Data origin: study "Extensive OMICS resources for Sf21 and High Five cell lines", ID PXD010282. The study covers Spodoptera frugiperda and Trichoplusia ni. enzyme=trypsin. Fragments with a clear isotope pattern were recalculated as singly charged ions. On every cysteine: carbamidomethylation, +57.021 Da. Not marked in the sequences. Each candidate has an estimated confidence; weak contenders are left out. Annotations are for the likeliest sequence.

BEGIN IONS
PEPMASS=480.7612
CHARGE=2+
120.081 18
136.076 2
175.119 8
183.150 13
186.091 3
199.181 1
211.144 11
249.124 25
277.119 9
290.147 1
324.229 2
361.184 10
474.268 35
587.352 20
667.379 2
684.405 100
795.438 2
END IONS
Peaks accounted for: 120.081 -> immonium F, 175.119 -> y1, 183.150 -> internal PL-28, 211.144 -> internal PL, 249.124 -> a2, 277.119 -> b2, 290.147 -> y2, 324.229 -> internal PLI, 361.184 -> y3, 474.268 -> y4, 587.352 -> y5, 667.379 -> y6-17, 684.405 -> y6, 795.438 -> y7-18
Ranking:
- FEPLIADR: 0.99
Modifications: none
Elemental formula: C44H69N11O13
Explained intensity: 98%
Bonds covered: 6 of 7
Source protein: NADH dehydrogenase [ubiquinone] 1 alpha subcomplex subunit 7 (LOC113502797, A0A7E5WHX8)
Organism: Trichoplusia ni
Measured neutral mass: 959.508 Da
Stretches of unproven order: F1-E2